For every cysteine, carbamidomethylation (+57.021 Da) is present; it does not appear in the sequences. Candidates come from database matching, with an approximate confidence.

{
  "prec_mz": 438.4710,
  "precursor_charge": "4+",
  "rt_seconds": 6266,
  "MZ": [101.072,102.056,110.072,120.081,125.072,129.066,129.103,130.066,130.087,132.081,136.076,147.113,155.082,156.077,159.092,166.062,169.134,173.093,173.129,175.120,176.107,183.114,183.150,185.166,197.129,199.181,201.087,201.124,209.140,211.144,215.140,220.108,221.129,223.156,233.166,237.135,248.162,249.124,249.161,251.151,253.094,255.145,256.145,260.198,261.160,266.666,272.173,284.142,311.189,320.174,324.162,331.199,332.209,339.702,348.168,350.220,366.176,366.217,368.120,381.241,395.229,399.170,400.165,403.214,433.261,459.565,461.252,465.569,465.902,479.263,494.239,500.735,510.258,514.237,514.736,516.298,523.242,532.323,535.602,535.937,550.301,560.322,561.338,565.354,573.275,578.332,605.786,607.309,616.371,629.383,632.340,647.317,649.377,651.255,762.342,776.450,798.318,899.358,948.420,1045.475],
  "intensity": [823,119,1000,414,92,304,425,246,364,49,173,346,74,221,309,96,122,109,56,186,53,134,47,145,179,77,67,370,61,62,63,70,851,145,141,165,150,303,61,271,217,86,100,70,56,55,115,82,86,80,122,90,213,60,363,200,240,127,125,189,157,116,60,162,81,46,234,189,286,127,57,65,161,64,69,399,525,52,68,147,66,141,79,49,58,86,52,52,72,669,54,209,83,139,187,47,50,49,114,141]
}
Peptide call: GAEVHLVPWN(+0.98)HDFTK
Conf.: very strong
Modifications: deamidation on N10
Molecular formula: C81H115N21O23
Error: +4.2 ppm
Explained intensity: 47%
Bonds covered: 11 of 14
Protein's organism: Homo sapiens
Precursor neutral mass: 1749.855 Da
Order not fixed by the main ion series: G1-A2, E3-V4, L6-V7
Annotation: 101.072: a2, 102.056: E immonium, 110.072: H immonium, 120.081: F immonium, 129.066: b2, 129.103: y1-H2O, 130.087: y1-NH3, 147.113: y1, 159.092: W immonium, 248.162: y2, 324.162: y5++, 348.168: internal-EVH-H2O, 350.220: internal-VHL, 366.176: internal-EVH, 368.120: internal-N(+0.98)HD, 395.229: y3, 399.170: internal-PWN(+0.98), 400.165: internal-HDF, 465.569: y11+++, 465.902: y11+++ isotope, 479.263: internal-EVHL, 494.239: b5, 510.258: y4, 514.237: y8-H2O++, 514.736: y8-H2O++ isotope, 523.242: y8++, 647.317: y5, 651.255: internal-PWN(+0.98)HD, 762.342: y6, 798.318: internal-PWN(+0.98)HDF, 948.420: y7, 1045.475: y8

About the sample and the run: The sample was prepared from Homo sapiens. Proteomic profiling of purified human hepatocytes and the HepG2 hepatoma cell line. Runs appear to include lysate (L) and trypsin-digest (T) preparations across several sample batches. Experimental condition: method: Q Exactive, LC-MS/MS. The protease used was trypsin. The method of fragmentation was HCD.